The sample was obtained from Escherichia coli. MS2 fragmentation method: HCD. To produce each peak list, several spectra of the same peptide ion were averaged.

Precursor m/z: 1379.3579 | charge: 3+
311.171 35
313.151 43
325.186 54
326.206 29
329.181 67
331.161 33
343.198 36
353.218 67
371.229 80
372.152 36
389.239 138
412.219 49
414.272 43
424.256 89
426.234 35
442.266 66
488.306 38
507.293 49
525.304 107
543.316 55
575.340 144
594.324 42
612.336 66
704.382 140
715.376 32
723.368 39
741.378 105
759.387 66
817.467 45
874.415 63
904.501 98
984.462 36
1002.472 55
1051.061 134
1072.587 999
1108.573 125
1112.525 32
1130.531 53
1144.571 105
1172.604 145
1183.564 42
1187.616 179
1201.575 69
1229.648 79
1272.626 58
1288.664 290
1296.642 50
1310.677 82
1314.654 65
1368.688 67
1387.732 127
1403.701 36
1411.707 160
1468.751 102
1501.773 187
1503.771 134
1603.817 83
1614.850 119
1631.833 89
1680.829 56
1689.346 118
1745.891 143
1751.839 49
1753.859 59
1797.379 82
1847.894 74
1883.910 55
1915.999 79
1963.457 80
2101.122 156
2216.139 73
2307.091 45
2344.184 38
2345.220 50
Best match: VIGTATSEN[Deamidated]GAQAISDYLGAN[Deamidated]GKGLMLNVTDPASIESVLEK 99%
Molecular formula: C177H291N45O66S | Monoisotopic mass: 4135.0519 Da | Intensity explained: 82% | Backbone bonds with an ion: 28 of 40 | Taxon: Escherichia coli
Marked peaks: 1072.587 [y10]; 1288.664 [y12]; 1501.773 [y14]; 1187.616 [y11]; 1411.707 [y27(2+)]; 2101.122 [y20]; 1172.604 [y23(2+)]; 575.340 [y5]; 1745.891 [y16]; 704.382 [y6]; 389.239 [y3]; 1051.061 [y20(2+)]; 1503.771 [y29(2+)]; 1387.732 [y13]; 1108.573 [y21(2+)]; 1614.850 [y15]; 1689.346 [y33(2+)]; 525.304 [b6-H2O]; 741.378 [b8-H2O]; 904.501 [y8]; 1631.833 [y32(2+)]; 424.256 [b5-H2O]; 1310.677 [y25(2+)]; 1797.379 [y35(2+)]; 371.229 [b4]; 1915.999 [y18]; 1847.894 [y36(2+)]; 2216.139 [y21]; 1201.575 [b13]; 353.218 [b4-H2O]; 759.387 [b8]; 442.266 [b5]; 612.336 [b7-H2O]; 1314.654 [b14]; 874.415 [b9]; 1753.859 [y34(2+)]; 1680.829 [y33-NH3(2+)]; 543.316 [b6]; 1002.472 [b11]; 1130.531 [b12]; 2345.220 [y23 M+1]; 1296.642 [b14-H2O]; 817.467 [y7]; 414.272 [a5]; 1183.564 [b13-H2O]; 2344.184 [y23]; 488.306 [y4]; 343.198 [IGTA internal]; 984.462 [b11-H2O]; 372.152 [N[Deamidated]GAQ internal]; 331.161 [GTAT internal]; 1112.525 [b12-H2O]